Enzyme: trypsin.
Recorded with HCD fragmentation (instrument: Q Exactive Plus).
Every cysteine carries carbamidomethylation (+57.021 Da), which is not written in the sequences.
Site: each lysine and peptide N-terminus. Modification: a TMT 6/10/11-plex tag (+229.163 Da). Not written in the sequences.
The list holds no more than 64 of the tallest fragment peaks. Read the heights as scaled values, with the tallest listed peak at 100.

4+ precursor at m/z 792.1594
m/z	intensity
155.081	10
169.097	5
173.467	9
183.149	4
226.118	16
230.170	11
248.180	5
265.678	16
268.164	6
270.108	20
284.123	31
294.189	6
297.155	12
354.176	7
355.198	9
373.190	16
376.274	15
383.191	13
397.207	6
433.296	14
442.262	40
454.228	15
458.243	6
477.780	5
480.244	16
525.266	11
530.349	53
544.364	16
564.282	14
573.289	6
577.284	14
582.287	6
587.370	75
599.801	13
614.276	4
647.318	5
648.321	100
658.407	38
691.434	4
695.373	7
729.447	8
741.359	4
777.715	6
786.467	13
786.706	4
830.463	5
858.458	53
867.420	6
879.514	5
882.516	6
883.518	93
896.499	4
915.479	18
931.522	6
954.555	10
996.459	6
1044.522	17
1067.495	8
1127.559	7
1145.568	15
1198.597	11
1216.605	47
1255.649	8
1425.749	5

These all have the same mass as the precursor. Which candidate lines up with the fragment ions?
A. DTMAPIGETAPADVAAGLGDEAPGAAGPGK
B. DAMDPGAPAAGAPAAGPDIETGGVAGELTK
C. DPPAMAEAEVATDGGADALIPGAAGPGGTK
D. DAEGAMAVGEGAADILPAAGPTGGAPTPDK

Answer: A

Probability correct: 99%
Peaks accounted for:
| m/z | ion |
|---|---|
| 376.27 | y1+ |
| 433.30 | y2+ |
| 530.35 | y3+ |
| 265.68 | y3++ |
| 587.37 | y4+ |
| 294.19 | y4++ |
| 658.41 | y5+ |
| 729.45 | y6+ |
| 786.47 | y7+ |
| 883.52 | y8+ |
| 442.26 | y8++ |
| 954.56 | y9+ |
| 477.78 | y9++ |
| 1255.65 | y12+ |
| 1425.75 | y14+ |
| 577.28 | b3+ |
| 648.32 | b4+ |
| 858.46 | b6+ |
| 915.48 | b7+ |
| 1044.52 | b8+ |
| 1145.57 | b9+ |
| 1216.61 | b10+ |
| 1127.56 | b9-H2O+ |
| 1198.60 | b10-H2O+ |
| 830.46 | a6+ |
| 155.08 | internal PG |
| 169.10 | internal AP |
| 226.12 | internal APG |
| 268.16 | internal PIG |
| 284.12 | internal PAD |
| 297.16 | internal APGA |
| 354.18 | internal PGAAG |
| 383.19 | internal PADV |
| 397.21 | internal PIGE |
| 454.23 | internal PADVA |
| 525.27 | internal PADVAA |
| 230.17 | tag ion |